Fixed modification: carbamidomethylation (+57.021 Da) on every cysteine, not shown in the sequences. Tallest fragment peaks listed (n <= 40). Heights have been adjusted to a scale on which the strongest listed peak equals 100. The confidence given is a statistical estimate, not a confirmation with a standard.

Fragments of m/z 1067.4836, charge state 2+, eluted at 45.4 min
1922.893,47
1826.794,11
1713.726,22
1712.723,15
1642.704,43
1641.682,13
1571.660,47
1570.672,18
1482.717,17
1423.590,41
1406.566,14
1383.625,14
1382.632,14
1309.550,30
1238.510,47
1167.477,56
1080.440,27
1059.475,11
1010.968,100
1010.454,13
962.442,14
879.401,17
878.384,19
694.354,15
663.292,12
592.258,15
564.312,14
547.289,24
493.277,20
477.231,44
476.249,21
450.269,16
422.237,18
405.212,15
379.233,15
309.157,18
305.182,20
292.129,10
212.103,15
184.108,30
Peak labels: 305.182 is y3 +GTK, 477.231 is y5 +GD, 592.258 is y6 +N[+0.9840], 663.292 is y7 +A, 878.384 is y9 +TN, 1080.440 is y11 +SD, 1167.477 is y12 +S, 1238.510 is y13 +A, 1309.550 is y14 +A, 1423.590 is y15 +N, 1570.672 is y16 +F, 1641.682 is y17 +A, 1712.723 is y18 +A, 1922.893 is y20 +PL, 1010.454 is y21^2 +P, 212.103 is b2 +NP, 309.157 is b3 +P, 422.237 is b4 +L, 493.277 is b5 +A, 564.312 is b6 +A, 1406.566 is y15-NH3, 292.129 is b3-NH3, 405.212 is b4-NH3, 476.249 is b5-NH3, 547.289 is b6-NH3, 694.354 is b7-NH3, 184.108 is a2, 379.233 is int(PPLA), 450.269 is int(PPLAA), 1713.726 is y18 M+1
Candidate: NPPLAAFNAASSDTNAN[+0.9840]GDGTK
Conf.: 99%
Modifications: deamidation on N17; Theoretical neutral mass: 2132.9611 Da; Intensity explained: 70%; Backbone bonds with an ion: 16 of 21; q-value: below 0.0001; Observed mass: 2132.953 Da; Order not shown by the fragments: S12-D13, T14-N15, G18-D19, G20-K22

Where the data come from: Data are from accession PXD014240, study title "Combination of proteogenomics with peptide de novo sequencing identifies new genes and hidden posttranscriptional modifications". Origin (species): Sordaria macrospora. Sample conditions: strain: R19027 (wild type); genotype: wild type; genome: PRJNA391581; material: mycelium; time: 7 days; medium: BMM liquid medium; method: trypsin digestion, pH 8. Digest: trypsin.